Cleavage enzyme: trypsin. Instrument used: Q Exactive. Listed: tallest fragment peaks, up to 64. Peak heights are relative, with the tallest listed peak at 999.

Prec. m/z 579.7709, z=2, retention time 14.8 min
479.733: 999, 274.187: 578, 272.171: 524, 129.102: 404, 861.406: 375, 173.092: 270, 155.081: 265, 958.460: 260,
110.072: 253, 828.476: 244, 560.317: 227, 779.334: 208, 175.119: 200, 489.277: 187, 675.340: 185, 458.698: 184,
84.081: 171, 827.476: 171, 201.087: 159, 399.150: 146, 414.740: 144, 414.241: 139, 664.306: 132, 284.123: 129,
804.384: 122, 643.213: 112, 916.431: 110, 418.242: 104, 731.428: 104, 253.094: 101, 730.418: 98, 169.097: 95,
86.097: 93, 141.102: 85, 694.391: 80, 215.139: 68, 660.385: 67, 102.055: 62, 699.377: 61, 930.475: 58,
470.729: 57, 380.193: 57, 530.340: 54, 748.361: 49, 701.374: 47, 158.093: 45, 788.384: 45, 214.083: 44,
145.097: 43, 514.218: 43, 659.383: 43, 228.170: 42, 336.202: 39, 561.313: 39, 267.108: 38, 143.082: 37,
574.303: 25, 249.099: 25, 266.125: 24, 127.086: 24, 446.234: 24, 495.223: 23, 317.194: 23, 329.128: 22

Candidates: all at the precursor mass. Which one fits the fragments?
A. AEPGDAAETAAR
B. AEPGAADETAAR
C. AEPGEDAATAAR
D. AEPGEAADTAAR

Option C.

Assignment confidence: 99%
Fragment assignments: y10^2 = 479.733; y9 = 861.406; a2 = 173.092; y10 = 958.460; y6 = 560.317; y1 = 175.119; y5 = 489.277; y7 = 675.340; b2 = 201.087; PGED internal = 399.150; EPG internal = 284.123; y8 = 804.384; y4 = 418.242; Imm-E = 102.055; y10-H2O^2 = 470.729; y1-NH3 = 158.093; y3 = 317.194
Looks chimeric with: KVC(cam)SVSGSTPAENIRK, 3+, precursor 578.30. Ions: b2 = 228.170; y4 = 530.340; b5 = 574.303; y5 = 659.383; y6 = 730.418; y7 = 827.476